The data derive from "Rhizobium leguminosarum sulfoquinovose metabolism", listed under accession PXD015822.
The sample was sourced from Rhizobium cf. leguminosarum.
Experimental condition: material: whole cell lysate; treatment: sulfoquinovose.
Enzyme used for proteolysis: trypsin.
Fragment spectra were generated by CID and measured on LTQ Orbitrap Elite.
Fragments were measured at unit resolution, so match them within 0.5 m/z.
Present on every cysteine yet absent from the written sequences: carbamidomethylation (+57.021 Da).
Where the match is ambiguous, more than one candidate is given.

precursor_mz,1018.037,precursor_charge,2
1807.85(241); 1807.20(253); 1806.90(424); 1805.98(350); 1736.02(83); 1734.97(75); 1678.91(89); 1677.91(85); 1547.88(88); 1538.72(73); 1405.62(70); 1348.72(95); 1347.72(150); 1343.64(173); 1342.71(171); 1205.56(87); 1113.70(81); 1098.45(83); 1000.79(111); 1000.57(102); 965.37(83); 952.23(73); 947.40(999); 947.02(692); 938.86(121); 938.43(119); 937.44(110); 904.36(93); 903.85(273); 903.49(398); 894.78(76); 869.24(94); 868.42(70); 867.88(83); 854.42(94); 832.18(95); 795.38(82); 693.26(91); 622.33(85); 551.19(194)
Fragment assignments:
1098.45	y12
1342.71	y14
1538.72	y16
947.40	y19++
693.26	b7
937.44	b9
1347.72	b13
1677.91	b17
1734.97	b18
867.88	b18++
1805.98	b19
903.49	b19++
952.23	b20++
1343.64	y14 isotope
1348.72	b13 isotope
1678.91	b17 isotope
1736.02	b18 isotope
1806.90	b19 isotope
Assignment: AAPEKPVPFPTIVGAAMGAPN (0.90)
Calculated mass: 2034.0608 Da
Bond coverage: 9 of 20
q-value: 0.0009
Measured neutral mass: 2034.059 Da
Specificity: one end was not made by the enzyme